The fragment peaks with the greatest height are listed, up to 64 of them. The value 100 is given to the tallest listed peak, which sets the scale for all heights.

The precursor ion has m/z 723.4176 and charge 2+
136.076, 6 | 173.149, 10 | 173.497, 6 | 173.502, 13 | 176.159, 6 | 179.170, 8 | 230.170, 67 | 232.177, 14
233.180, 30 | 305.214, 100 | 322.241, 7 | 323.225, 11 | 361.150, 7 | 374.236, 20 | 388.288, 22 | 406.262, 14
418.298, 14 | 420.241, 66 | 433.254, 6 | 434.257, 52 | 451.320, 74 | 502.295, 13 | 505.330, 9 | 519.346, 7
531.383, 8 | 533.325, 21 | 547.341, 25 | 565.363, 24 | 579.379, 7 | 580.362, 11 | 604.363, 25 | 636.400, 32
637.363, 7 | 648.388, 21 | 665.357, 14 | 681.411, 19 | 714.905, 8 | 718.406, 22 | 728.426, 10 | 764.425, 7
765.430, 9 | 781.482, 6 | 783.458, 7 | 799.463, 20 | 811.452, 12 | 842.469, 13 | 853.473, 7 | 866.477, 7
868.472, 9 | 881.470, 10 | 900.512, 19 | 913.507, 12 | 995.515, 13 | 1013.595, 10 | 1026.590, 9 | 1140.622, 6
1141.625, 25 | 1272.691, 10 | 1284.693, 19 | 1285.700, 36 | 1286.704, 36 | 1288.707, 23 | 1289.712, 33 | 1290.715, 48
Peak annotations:
- 136.076: immonium Y
- 305.214: whole tag
- 420.241: b1
- 451.320: y1
- 505.330: a2
- 533.325: b2
- 565.363: y2
- 604.363: b3
- 714.905: parent-NH3(2+)
- 718.406: b4
- 728.426: y3
- 842.469: y4
- 853.473: a5
- 881.470: b5
- 913.507: y5
- 995.515: b6
- 1026.590: y6
Top candidate: [TMTpro]-DIANYNK[TMTpro], probability 99%
Formula: C52[13C]14H106N12[15N]4O19 | Monoisotopic mass: 1444.8171 Da | Mass error: +2.4 ppm | Share of listed intensity explained: 34% | Cleavages seen: 6 of 6 | Precursor neutral mass: 1444.821 Da | Stretches of unproven order: none

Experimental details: The analysed material came from Rattus norvegicus. Cleaved with trypsin. The fragmentation method was HCD, and the measurements were made on Orbitrap Fusion.